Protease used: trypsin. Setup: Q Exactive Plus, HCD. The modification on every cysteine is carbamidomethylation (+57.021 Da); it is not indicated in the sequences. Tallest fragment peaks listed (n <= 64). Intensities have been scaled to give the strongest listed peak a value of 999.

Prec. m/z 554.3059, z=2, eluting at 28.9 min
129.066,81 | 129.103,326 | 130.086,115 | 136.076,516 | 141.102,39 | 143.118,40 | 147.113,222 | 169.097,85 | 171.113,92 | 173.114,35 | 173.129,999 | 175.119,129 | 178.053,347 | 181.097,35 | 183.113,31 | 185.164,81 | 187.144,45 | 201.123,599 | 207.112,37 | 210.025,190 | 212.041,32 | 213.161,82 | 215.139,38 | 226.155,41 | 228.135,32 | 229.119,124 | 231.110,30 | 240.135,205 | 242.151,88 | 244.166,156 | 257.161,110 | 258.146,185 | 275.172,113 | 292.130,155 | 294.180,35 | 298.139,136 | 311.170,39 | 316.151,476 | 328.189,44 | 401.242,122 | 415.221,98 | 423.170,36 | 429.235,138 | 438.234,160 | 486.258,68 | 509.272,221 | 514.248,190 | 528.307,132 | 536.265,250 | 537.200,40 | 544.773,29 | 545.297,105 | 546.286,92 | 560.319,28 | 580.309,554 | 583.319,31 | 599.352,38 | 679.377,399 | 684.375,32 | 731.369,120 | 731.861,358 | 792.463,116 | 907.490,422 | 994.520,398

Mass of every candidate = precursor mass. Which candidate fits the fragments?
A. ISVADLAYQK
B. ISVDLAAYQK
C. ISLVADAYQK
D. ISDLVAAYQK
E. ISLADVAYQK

Answer: D
Matches (b and y ions) = 9 for A, 11 for B, 8 for C, 13 for D and 8 for E.

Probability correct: 0.99
Annotation: [(129.103, "y1-H2O"), (130.086, "y1-NH3"), (136.076, "imm(Y)"), (143.118, "internal VA-CO"), (147.113, "y1"), (171.113, "internal VA"), (173.129, "a2"), (183.113, "b2-H2O"), (185.164, "internal LV-CO"), (201.123, "b2"), (213.161, "internal LV"), (229.119, "internal DL"), (242.151, "internal VAA"), (257.161, "y2-H2O"), (258.146, "y2-NH3"), (275.172, "y2"), (292.130, "internal YQ"), (298.139, "b3-H2O"), (316.151, "b3"), (328.189, "internal DLV"), (401.242, "a4"), (415.221, "internal SDLV"), (429.235, "b4"), (438.234, "y3"), (509.272, "y4"), (528.307, "b5"), (545.297, "prec-H2O++"), (580.309, "y5"), (679.377, "y6"), (792.463, "y7"), (907.490, "y8"), (994.520, "y9")]